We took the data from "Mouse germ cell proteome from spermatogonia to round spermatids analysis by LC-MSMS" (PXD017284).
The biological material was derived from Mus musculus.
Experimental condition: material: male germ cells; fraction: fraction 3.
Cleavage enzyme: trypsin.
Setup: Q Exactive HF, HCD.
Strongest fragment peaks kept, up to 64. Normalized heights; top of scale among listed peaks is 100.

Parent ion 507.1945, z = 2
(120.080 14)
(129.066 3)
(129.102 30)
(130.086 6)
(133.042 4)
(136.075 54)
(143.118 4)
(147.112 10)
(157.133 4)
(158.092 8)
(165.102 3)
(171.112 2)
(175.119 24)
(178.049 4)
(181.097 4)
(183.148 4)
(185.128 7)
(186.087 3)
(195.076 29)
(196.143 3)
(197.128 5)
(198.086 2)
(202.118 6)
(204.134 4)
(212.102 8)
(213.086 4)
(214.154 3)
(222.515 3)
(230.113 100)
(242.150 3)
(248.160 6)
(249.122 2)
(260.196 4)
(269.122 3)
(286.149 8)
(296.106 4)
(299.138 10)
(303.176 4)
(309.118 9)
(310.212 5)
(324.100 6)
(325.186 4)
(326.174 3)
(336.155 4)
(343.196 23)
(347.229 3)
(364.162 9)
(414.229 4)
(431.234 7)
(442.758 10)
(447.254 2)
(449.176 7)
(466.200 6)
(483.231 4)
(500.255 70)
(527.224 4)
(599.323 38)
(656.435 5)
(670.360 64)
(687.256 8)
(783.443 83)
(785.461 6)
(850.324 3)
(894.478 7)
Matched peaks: 129.102: y1-H2O, 130.086: y1-NH3, 133.042: C(cam) immonium, 136.075: Y immonium, 147.112: y1, 204.134: y2, 299.138: a2, 309.118: b2-H2O, 364.162: y3, 527.224: y4, 687.256: y5, 850.324: y6
Plausible peptides:
* YYC[+57.0215]YC[+57.0215]GK | high, 90%
Modifications: carbamidomethylation on C3 and carbamidomethylation on C5
Molecular formula: C45H60N10O13S2
Monoisotopic mass: 1012.3783 Da
Intensity explained: 19%
Bonds covered: 6 of 6
Order not fixed by the main ion series: none